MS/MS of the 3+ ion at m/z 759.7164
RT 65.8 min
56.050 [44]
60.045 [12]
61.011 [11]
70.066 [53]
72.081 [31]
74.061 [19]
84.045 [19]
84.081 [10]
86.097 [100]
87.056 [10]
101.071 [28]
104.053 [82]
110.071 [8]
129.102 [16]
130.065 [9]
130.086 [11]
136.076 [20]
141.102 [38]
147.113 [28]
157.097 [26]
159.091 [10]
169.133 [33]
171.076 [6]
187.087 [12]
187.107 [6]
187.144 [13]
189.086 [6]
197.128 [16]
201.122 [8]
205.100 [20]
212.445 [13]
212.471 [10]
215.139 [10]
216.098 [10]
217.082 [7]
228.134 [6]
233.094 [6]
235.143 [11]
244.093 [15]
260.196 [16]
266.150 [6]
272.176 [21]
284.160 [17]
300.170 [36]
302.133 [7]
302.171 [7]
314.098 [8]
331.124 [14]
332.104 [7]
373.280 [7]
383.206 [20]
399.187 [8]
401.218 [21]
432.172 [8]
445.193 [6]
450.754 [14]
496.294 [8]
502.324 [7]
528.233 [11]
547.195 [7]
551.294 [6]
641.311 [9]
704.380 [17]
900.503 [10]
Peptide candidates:
  LWTISVDTSQDMPVSDEILK (strong)
Mods: none | Elemental formula: C100H161N23O35S | Error: +1.2 ppm | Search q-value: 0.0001 | Neutral mass: 2276.127 Da
Explained peaks: 86.097 (immonium L/I), 104.053 (immonium M), 70.066 (immonium P), 300.170 (b2), 169.133 (PV-CO internal), 72.081 (immonium V), 147.113 (y1), 101.071 (immonium Q), 401.218 (b3), 272.176 (a2), 383.206 (b3-H2O), 84.045 (immonium E-H2O), 74.061 (y1++), 704.380 (y6), 284.160 (PVS internal), 129.102 (y1-H2O), 197.128 (PV internal), 260.196 (y2), 244.093 (QD internal), 331.124 (SQD internal), 450.754 (y8++), 187.144 (y3++), 60.045 (immonium S), 528.233 (PVSDE internal), 130.086 (y1-NH3), 900.503 (y8), 159.091 (immonium W), 216.098 (SQ internal), 215.139 (TI internal), 84.081 (immonium K-NH3), 641.311 (PVSDEI internal), 399.187 (PVSD internal), 201.122 (IS internal), 496.294 (b4-H2O), 432.172 (DTSQ internal), 217.082 (DT internal), 502.324 (y4), 373.280 (y3), 302.133 (SVD internal), 302.171 (TIS internal), 187.107 (SV internal), 266.150 (PVS-H2O internal), 445.193 (SDEI internal), 171.076 (TS-H2O internal), 189.086 (TS internal)

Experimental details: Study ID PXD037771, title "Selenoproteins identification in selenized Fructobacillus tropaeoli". Species: Fructobacillus tropaeoli. Sample conditions: strain: CRL 2034; material: cell-free extract; medium: MRSf; time: 24 h growth; extract: size-exclusion chromatography selenium peak fraction, trypsin digest. Protease for the digest: trypsin. Acquisition: HCD on Q Exactive HF.